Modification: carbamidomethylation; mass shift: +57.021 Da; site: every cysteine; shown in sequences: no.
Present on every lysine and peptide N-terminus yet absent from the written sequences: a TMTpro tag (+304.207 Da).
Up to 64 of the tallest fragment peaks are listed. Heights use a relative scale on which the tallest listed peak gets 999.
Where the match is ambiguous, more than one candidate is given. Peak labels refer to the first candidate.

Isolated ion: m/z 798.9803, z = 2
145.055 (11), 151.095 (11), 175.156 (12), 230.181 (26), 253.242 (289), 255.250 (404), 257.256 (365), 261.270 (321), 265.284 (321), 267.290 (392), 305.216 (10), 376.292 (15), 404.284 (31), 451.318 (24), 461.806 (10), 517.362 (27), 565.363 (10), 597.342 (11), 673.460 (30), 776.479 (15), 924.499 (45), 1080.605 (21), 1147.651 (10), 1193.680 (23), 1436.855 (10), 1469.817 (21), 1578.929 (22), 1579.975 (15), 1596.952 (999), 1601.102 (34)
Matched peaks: 451.318 -> y_1; 565.363 -> y_2; 924.499 -> y_6; 1080.605 -> y_8; 1193.680 -> y_9; 597.342 -> y_9^2; 404.284 -> b_1; 517.362 -> b_2; 673.460 -> b_4; 376.292 -> a_1; 1596.952 -> precursor; 305.216 -> cleaved tag
Possible identities:
1. VLGVSGSQNK (very likely)
PTMs: only the fixed ones; Formula: C57[13C]14H123N15[15N]4O21; Precursor error: -2.0 ppm; Explained intensity: 35%; Backbone bonds with an ion: 5 of 9; Protein: Phospholipase A2 (Pla2g4a, G3GWV5); Position in protein: 404-413; Measured neutral mass: 1595.946 Da; Order not shown by the fragments: G3-V4, S5-Q8

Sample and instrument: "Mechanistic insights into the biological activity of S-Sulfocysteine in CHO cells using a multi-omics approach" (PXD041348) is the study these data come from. Organism of origin: Cricetulus griseus. Sample details: run type: fraction series; strain: CHO-K1 GS; material: cells; extract: tryptic peptides, high pH reversed-phase fraction; fraction: fraction 4. Digested with trypsin. Mass spectrometer used: timsTOF Pro.